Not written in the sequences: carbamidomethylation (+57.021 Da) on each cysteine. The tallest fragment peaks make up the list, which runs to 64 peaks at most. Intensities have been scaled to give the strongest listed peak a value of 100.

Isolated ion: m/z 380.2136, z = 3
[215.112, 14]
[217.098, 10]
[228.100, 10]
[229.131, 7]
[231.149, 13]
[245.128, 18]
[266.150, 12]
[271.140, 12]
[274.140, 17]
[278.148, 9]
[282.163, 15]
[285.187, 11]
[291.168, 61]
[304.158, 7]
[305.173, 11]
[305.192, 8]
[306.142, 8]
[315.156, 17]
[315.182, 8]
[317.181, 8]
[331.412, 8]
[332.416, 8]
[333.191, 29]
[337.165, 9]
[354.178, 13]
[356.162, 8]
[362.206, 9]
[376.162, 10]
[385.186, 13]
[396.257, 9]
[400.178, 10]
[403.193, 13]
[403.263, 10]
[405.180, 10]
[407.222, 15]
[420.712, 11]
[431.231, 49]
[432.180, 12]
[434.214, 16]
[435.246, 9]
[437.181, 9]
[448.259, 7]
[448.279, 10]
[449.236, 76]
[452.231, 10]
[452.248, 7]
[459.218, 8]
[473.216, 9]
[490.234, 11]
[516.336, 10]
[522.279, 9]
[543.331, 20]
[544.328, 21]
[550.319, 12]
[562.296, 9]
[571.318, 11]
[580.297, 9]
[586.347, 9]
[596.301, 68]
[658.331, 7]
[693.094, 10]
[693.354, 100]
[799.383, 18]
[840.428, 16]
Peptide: IGKFPFSASGK [99%]
Monoisotopic mass: 1137.6182 Da
Explained intensity: 47%
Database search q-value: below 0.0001
Residues whose order the peaks leave open: I1-K3, S9-K11
Peak labels: 291.17 is y3; 362.21 is y4; 449.24 is y5; 596.30 is y6; 693.35 is y7; 840.43 is y8; 420.71 is y8^2; 543.33 is b5; 274.14 is y3-NH3; 431.23 is y5-H2O; 245.13 is int FP; 333.19 is int GKF; 490.23 is int PFSAS

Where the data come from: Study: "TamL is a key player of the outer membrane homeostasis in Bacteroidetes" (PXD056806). Sample organism: Flavobacterium johnsoniae. The sample: medium: CYE medium. Proteolysis: trypsin. The instrument in this experiment was timsTOF Pro.